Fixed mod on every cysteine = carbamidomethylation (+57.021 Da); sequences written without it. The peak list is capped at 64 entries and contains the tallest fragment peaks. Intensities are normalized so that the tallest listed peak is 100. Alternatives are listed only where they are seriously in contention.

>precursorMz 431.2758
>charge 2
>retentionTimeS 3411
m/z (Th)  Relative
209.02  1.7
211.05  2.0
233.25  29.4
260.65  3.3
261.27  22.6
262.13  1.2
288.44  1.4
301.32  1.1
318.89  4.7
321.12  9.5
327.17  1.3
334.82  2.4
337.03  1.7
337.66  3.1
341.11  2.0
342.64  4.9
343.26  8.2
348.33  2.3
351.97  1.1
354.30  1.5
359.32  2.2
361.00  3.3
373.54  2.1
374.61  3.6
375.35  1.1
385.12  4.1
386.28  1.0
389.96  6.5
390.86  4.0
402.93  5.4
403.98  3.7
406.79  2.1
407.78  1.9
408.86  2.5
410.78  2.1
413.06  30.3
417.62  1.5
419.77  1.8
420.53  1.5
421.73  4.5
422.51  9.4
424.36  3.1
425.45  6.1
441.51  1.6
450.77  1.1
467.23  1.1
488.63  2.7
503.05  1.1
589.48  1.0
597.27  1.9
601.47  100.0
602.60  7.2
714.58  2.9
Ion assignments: {"y3 +LLK": 373.54, "y4 +D": 488.63, "y5 +L": 601.47, "y6 +I": 714.58, "b2 +FI": 261.27, "b3 +L": 374.61, "a2": 233.25, "prec-H2O^2+": 422.51}
Candidate sequences:
1. FILDLLK [0.40]
2. FLLEVLK [0.10]
3. FLIEVLK [0.10]
Neutral mass: 860.537 Da

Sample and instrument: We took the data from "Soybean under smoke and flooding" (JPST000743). The sample: organism: Glycine max. The protease used was trypsin. Acquisition was done on LTQ Orbitrap. The fragment scans are low resolution (about ±0.5 m/z).